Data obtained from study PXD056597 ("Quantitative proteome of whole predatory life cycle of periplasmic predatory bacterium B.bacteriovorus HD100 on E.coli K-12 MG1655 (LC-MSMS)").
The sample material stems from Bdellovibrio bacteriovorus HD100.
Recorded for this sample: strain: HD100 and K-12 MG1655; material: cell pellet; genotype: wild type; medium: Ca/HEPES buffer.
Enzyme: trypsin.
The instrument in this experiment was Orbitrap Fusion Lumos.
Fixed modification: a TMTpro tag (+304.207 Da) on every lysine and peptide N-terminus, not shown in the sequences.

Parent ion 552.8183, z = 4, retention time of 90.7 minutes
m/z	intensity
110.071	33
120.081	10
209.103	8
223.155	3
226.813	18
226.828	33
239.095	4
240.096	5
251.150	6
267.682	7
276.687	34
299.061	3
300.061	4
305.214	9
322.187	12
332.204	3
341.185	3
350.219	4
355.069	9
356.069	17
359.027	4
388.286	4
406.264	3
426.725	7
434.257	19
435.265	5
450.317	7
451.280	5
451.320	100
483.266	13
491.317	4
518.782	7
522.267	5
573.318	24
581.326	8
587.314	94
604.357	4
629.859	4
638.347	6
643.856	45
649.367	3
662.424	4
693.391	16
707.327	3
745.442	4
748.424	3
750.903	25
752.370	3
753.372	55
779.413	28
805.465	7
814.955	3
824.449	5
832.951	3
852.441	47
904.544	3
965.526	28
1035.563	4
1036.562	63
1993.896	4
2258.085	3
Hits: {"EFGDVIAHLVDGVTK": "secure, 99%"}
Modifications: only the fixed ones
Molecular formula: C88[13C]14H164N20[15N]4O29
Precursor mass error: -0.3 ppm
Explained intensity: 74%
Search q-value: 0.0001
Source protein: GTP pyrophosphokinase (Bd1570, Q6MMQ6)
Taxon: Bdellovibrio bacteriovorus
Assigned peaks: 451.320 (y(1)), 587.314 (b(8)²⁺), 1036.562 (b(7)), 753.372 (b(4)), 852.441 (b(5)), 643.856 (b(9)²⁺), 276.687 (y(2)²⁺), 110.071 (H immonium), 779.413 (b(12)²⁺), 965.526 (b(6)), 750.903 (b(11)²⁺), 434.257 (b(1)), 693.391 (b(10)²⁺), 322.187 (internal IAH), 120.081 (F immonium), 305.214 (whole tag), 581.326 (b(2)), 209.103 (internal AH), 267.682 (y(2)-H2O²⁺), 251.150 (internal HL), 638.347 (b(3)), 824.449 (a(5)), 350.219 (internal HLV), 223.155 (internal HL-CO), 406.264 (a(1)), 904.544 (y(6)-H2O)